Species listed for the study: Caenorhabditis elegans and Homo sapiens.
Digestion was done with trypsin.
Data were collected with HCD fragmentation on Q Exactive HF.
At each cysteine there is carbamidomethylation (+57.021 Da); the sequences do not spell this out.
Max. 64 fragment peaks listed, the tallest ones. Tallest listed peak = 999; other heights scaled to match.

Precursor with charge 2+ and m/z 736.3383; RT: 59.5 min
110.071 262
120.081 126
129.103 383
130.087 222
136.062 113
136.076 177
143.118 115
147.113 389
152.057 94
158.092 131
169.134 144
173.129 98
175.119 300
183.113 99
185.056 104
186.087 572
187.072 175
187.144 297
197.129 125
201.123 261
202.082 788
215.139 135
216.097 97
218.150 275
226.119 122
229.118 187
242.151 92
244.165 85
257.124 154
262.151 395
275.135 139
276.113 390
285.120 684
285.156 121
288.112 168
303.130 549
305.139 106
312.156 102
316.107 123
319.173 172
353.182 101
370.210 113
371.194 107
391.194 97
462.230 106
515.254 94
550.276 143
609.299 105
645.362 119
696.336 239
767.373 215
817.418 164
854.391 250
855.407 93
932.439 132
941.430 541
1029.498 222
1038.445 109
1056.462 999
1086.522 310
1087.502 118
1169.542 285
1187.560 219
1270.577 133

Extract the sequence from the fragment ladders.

From precursor m/z 736.3383 and charge 2+, the neutral mass comes to 1470.662 Da.

Start at 19.018 (water plus a proton) and follow the y series from the C-terminus:
y1 175.119: +156.101 = R
y2 262.151: +87.032 = S
y3 391.194: +129.043 = E
y4 462.230: +71.036 = A
y5 609.299: +147.069 = F
y6 696.336: +87.037 = S
y7 767.373: +71.037 = A
y8 854.391: +87.018 = S
y9 941.430: +87.039 = S
y10 1056.462: +115.032 = D
y11 1169.542: +113.080 = L/I
y12 1270.577: +101.035 = T
From the last y ion up to MH+: 201.09 = possibly N + S

b series, read from the N-terminus, starting from a proton (1.007):
b2 202.082: +201.075 = possibly N + S
b3 303.130: +101.048 = T

Combined: [201.075]TLDSSASFAESR. These steps give only the mass of each gap. Mass does not tell L from I, so L stands for either.

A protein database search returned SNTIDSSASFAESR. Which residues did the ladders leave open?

Gap 201.075 -> SN (201.075)
Whole peptide: calculated 1470.659 Da, measured 1470.662.

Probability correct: 99%
Fragment matches: 175.12 = y1, 262.15 = y2, 391.19 = y3, 462.23 = y4, 609.30 = y5, 696.34 = y6, 767.37 = y7, 854.39 = y8, 941.43 = y9, 1056.46 = y10, 1169.54 = y11, 1270.58 = y12, 202.08 = b2, 303.13 = b3, 158.09 = y1-NH3, 1038.45 = y10-H2O, 185.06 = b2-NH3, 285.12 = b3-H2O, 275.14 = a3, 187.14 = internal-TI-CO, 197.13 = internal-TI-H2O, 201.12 = internal-ID-CO, 215.14 = internal-TI, 216.10 = internal-NT, 229.12 = internal-ID, 120.08 = immonium F